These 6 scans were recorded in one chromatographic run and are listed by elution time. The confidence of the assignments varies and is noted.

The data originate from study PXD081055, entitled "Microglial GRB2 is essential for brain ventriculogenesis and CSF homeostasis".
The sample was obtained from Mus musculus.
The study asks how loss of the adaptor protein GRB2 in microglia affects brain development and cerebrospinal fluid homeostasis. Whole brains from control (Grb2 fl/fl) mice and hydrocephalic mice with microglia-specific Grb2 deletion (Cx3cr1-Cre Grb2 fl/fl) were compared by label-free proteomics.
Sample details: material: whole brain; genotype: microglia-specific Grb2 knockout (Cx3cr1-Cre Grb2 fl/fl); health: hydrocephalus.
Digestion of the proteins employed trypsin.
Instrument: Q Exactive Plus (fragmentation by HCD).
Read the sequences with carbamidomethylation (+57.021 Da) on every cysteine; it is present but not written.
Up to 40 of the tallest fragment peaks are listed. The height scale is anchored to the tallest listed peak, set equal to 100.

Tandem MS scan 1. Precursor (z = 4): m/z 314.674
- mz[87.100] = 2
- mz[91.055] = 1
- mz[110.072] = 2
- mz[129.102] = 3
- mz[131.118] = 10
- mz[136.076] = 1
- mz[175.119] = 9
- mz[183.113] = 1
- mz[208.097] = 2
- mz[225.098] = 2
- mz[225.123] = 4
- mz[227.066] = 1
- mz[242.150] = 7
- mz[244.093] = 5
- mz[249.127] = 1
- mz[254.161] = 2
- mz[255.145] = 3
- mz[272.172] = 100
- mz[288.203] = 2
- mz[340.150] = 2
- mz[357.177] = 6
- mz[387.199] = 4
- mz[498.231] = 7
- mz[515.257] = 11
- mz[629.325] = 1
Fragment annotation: y1 +R at 175.12; y2 +P at 272.17; y3 +D at 387.20; y5 +GA at 515.26; b3 +QQ(+0.98)V at 357.18; y2-H2O at 254.16; y2-NH3 at 255.15; y5-NH3 at 498.23; y5-H2O++ at 249.13; b3-NH3 at 340.15; int IGA at 242.15; int GAD at 244.09
Sequence: QQ(+0.98)VASLIGADPR
Confidence: 45%
Also possible: Q(+0.98)QVASLIGADPR - 10%; QQVASLIGADPR via the M+1 peak - 10%
Either deamidation, or the instrument picked a heavier isotope.

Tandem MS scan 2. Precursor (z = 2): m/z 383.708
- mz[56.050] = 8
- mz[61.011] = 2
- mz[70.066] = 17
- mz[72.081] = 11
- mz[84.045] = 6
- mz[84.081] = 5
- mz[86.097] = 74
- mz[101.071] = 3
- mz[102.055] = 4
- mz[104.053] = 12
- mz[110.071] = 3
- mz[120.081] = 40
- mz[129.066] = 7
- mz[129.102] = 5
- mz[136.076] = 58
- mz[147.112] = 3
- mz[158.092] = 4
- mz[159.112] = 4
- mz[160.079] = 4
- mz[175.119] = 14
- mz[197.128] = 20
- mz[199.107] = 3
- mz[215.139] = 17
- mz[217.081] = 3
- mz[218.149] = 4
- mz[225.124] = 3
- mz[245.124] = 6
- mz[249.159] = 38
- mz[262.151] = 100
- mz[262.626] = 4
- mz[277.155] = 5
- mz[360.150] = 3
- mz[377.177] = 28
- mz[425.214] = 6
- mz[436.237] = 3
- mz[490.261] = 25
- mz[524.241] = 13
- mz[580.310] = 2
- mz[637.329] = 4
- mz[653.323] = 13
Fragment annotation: y1 +K at 147.11; y2 +A at 218.15; y5 +GNT at 490.26; y6 +Y at 653.32; b2 +LY at 277.16; y1-H2O at 129.10; a2 at 249.16; immonium K-NH3 at 84.08; immonium L/I at 86.10; immonium Y at 136.08
Sequence: LYGNTAK
Confidence: 35%

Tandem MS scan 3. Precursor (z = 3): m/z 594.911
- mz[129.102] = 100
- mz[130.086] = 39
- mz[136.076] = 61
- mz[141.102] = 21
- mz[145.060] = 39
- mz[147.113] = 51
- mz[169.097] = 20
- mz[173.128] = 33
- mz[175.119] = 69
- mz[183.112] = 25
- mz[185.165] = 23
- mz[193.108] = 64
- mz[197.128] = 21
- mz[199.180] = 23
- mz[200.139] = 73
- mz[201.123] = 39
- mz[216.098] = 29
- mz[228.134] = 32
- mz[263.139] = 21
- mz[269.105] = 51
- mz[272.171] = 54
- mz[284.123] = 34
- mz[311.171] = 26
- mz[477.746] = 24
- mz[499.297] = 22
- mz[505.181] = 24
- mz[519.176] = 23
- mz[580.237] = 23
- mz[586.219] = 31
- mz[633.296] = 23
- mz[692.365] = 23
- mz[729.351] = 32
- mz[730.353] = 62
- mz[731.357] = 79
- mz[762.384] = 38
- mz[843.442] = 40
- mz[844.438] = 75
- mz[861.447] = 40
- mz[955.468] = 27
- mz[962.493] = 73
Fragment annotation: y1 +R at 175.12; y5 at 633.30; b2 +HM at 269.11; b9++ at 519.18; y6-NH3 at 729.35
Sequence: HMALDMGNEIDTQNR with a calcium ion in place of two protons (+37.947 Da) (unlocalised)
Confidence: 40%

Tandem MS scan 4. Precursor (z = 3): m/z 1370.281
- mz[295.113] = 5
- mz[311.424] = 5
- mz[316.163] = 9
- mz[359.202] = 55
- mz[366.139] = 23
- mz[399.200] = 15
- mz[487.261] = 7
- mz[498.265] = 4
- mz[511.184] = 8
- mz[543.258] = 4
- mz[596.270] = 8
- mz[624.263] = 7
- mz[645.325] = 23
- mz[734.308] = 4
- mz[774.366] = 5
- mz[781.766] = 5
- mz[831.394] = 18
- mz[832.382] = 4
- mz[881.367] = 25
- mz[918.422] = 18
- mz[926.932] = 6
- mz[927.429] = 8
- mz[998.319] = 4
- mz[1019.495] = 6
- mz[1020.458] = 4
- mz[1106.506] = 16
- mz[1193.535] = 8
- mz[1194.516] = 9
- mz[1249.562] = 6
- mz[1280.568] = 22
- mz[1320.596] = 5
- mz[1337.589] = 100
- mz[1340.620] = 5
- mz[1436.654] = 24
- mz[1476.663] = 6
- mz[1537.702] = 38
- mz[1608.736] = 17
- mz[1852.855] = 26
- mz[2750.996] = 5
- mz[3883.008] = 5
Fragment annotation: y3 +PSR at 359.20; y4 +Q at 487.26; y6 +GT at 645.33; y7 +E at 774.37; y8 +G at 831.39; y9 +S at 918.42; y11 +ST at 1106.51; y12 +S at 1193.54; y13 +S at 1280.57; y14 +G at 1337.59; y15 +V at 1436.65; y16 +T at 1537.70; y17 +A at 1608.74; y19 +PF at 1852.86; y19++ at 926.93; b2 +MY at 295.11; b4 +TD at 511.18; b5 +I at 624.26; b7 +QE at 881.37; b6-H2O at 734.31; a5 at 596.27; int PFA at 316.16; int PM(+15.99)LNA at 543.26; y19++ 13C at 927.43
Sequence: MYTDIQEPM(+15.99)LNAAQEQFGGNPFATVGSSSTSGEGTQPSR via the M+2 peak
Confidence: 35%
Also possible: MYTDIQEPM(+15.99)LN(+0.98)AAQEQFGGNPFATVGSSSTSGEGTQPSR via the M+1 peak - 25%; MYTDIQEPM(+15.99)LNAAQEQFGGN(+0.98)PFATVGSSSTSGEGTQPSR via the M+1 peak - 25%; MYTDIQEPM(+15.99)LNAAQ(+0.98)EQFGGNPFATVGSSSTSGEGTQPSR via the M+1 peak - 10%
Either deamidation, or the instrument picked a heavier isotope.

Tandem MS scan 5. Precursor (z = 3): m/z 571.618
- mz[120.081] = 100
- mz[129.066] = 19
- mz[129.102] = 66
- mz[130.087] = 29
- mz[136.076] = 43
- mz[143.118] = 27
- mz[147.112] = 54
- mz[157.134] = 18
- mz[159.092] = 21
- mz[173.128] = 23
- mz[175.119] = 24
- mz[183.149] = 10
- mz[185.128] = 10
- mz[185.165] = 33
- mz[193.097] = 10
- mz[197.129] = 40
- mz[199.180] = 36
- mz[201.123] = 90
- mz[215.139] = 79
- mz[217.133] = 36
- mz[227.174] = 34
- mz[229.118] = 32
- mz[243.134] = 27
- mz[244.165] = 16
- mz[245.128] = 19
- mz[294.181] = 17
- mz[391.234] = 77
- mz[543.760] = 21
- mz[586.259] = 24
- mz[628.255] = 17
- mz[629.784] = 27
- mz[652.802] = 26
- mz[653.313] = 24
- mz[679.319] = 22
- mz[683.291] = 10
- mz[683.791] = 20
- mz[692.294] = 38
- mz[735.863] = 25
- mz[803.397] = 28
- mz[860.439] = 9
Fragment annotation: y1 +K at 147.11; y2 +F at 294.18; y3 +P at 391.23; y10++ at 543.76; y12++ +GD at 629.78; y13++ +V at 679.32; y14++ +L at 735.86; b2 +EI at 243.13; y1-H2O at 129.10; y1-NH3 at 130.09; a2 at 215.14; immonium F at 120.08
Sequence: EILVGDVGATITDPFK plus a calcium ion in place of two protons (+37.947 Da), site not determined
Confidence: 40%

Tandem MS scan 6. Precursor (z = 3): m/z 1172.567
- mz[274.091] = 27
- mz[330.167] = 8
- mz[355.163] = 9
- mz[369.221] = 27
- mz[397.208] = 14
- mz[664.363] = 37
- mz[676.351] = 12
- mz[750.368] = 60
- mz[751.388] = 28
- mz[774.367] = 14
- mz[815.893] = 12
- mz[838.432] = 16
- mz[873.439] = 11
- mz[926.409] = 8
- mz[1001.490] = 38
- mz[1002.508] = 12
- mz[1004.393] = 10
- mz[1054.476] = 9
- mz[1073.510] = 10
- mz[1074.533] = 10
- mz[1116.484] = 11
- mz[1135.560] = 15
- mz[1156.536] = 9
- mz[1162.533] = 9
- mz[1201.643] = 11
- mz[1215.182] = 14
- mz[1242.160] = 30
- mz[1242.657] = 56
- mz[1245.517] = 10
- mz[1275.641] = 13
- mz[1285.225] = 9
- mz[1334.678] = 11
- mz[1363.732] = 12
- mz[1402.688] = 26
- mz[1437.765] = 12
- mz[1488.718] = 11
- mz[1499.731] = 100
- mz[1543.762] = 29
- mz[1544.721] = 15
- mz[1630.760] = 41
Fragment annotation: y3 +YSK at 397.21; y6 +PGL at 664.36; y7 +S at 751.39; y8 +S at 838.43; y9 +Y at 1001.49; y14 at 1402.69; y15 +P at 1499.73; y15++ at 750.37; b10 at 1116.48; b11 +E at 1245.52
Sequence: LDDQSEDEALELEGPLIM(+15.99)PGSGSIYSSPGLYSK via the M+2 peak
Confidence: 85%
Explained intensity: 42%; Bond coverage: 9 of 32